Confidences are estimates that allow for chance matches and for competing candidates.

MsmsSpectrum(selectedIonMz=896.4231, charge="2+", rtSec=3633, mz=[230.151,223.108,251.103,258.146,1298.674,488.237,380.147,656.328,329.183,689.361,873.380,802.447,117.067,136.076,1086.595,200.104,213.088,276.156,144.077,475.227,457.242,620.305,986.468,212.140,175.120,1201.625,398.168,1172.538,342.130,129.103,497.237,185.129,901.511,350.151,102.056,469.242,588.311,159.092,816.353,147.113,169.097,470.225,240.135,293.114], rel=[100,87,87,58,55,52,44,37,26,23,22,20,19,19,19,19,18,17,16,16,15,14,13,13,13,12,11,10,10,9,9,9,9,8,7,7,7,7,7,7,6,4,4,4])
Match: (+57.02)-SIAQYWLGC(+57.02)PAPDEK (moderate)
Explained peaks:
| m/z | ion |
|---|---|
| 102.056 | E immonium |
| 117.067 | a1 |
| 129.103 | y1-H2O |
| 136.076 | Y immonium |
| 147.113 | y1 |
| 159.092 | W immonium |
| 169.097 | int(PA) |
| 185.129 | int(IA) |
| 200.104 | int(AQ) |
| 213.088 | int(PD) |
| 230.151 | a2 |
| 240.135 | b2-H2O |
| 258.146 | b2 |
| 276.156 | y2 |
| 329.183 | b3 |
| 342.130 | int(PDE) |
| 350.151 | int(YW) |
| 457.242 | b4 |
| 470.225 | y4-H2O |
| 488.237 | y4 |
| 620.305 | b5 |
| 656.328 | y6 |
| 816.353 | y7 |
| 873.380 | y8 |
| 986.468 | y9 |
| 1172.538 | y10 |

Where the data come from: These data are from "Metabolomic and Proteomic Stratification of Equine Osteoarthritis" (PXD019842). Species sampled: Equus caballus. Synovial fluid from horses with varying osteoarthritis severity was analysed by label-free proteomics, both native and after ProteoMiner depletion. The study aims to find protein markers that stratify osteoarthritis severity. Sample conditions: material: synovial fluid; extract: ProteoMiner depleted. Cleaved with trypsin. The experiment used Q Exactive as its mass spectrometer.